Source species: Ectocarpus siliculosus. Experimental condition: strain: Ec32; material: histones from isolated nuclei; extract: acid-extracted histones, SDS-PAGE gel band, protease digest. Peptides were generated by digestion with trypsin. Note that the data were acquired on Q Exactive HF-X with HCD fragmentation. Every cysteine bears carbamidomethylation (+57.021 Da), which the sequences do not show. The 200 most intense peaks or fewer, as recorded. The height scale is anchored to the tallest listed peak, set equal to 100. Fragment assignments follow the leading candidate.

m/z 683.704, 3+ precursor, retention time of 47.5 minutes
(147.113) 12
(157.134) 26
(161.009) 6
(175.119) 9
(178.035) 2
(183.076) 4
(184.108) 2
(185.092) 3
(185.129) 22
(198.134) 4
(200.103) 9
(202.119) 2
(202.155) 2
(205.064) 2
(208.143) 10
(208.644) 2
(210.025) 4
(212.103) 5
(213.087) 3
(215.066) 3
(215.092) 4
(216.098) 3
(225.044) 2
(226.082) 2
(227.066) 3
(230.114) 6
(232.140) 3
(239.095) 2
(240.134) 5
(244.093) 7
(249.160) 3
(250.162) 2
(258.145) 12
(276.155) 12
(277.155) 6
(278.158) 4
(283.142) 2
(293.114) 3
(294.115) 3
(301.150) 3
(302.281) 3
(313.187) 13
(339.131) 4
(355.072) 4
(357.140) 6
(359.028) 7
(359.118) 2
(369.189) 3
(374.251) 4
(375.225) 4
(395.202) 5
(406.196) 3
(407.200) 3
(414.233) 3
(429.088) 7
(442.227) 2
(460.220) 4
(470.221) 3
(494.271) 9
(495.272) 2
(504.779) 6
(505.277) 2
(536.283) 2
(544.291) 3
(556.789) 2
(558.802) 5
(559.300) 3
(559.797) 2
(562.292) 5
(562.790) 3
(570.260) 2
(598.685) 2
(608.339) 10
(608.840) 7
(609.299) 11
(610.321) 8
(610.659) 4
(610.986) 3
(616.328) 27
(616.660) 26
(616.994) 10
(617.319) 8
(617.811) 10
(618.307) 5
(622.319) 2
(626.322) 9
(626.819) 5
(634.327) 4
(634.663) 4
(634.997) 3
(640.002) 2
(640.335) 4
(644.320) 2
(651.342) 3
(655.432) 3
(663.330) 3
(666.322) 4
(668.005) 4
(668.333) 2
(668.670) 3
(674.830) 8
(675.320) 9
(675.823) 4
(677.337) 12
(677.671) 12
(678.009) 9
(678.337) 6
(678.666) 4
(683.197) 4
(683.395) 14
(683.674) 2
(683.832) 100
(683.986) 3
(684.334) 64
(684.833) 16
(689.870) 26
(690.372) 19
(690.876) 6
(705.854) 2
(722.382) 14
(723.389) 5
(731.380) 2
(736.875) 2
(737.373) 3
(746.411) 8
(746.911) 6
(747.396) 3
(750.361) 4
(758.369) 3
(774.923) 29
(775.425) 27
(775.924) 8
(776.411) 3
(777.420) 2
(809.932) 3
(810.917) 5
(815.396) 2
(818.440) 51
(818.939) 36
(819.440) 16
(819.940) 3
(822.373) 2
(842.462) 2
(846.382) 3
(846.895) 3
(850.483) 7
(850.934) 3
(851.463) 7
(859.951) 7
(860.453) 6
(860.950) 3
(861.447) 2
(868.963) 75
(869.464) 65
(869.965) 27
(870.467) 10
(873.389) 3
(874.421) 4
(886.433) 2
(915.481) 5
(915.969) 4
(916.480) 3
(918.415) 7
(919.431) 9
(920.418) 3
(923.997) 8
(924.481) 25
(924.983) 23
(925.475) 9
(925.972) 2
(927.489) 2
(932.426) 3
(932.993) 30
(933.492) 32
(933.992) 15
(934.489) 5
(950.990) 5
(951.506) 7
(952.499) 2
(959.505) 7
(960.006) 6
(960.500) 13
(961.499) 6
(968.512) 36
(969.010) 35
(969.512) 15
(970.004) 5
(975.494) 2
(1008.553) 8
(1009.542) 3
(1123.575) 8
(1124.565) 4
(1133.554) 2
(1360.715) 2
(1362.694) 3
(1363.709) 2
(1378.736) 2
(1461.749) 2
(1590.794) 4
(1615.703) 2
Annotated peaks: 147.113 (y1); 157.134 (a2); 185.129 (b2); 200.103 (int(AQ)); 202.119 (int(QT-28)); 212.103 (int(QT-18)); 230.114 (int(QT)); 249.160 (int(LY-28)); 258.145 (y2-18); 276.155 (y2); 277.155 (int(LY)); 283.142 (int(AQT-18)); 301.150 (int(AQT)); 313.187 (b3); 375.225 (y3); 414.233 (b4); 558.802 (y10^2); 559.300 (y10^2 isotope); 559.797 (y10^2 2nd isotope); 608.339 (y11^2); 608.840 (y11^2 isotope); 663.330 (y6); 689.870 (y12^2); 690.372 (y12^2 isotope); 690.876 (y12^2 2nd isotope); 746.411 (y13^2); 746.911 (y13^2 isotope); 750.361 (y7); 774.923 (y14^2); 775.425 (y14^2 isotope); 775.924 (y14^2 2nd isotope); 809.932 (y15-17^2); 818.440 (y15^2); 818.939 (y15^2 isotope); 819.440 (y15^2 2nd isotope); 819.940 (y15^2 3rd isotope); 859.951 (y16-18^2); 860.453 (y16-18^2 isotope); 860.950 (y16-18^2 2nd isotope); 861.447 (y16-18^2 3rd isotope); 868.963 (y16^2); 869.464 (y16^2 isotope); 869.965 (y16^2 2nd isotope); 870.467 (y16^2 3rd isotope); 924.481 (y17-17^2); 924.983 (y17-17^2 isotope); 932.993 (y17^2); 933.492 (y17^2 isotope); 933.992 (y17^2 2nd isotope); 934.489 (y17^2 3rd isotope); 959.505 (y18-18^2); 960.006 (y18-18^2 isotope); 960.500 (y9); 961.499 (y9 isotope); 968.512 (y18^2); 969.010 (y18^2 isotope); 969.512 (y18^2 2nd isotope); 1360.715 (y12-18); 1378.736 (y12)
Leading candidate: IAQTSGLYVRPLSSSNVEK
Probability: 99%
Modifications: none; Elemental formula: C89H149N25O30; Monoisotopic mass: 2048.0902 Da; Bond coverage: 15 of 18; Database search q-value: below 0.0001; Protein match: Elongation factor 3 (Esi_0003_0273, D7FW62); Residues: 858-876; Observed mass: 2048.090 Da; Residues whose order the peaks leave open: P11-L12, S14-N16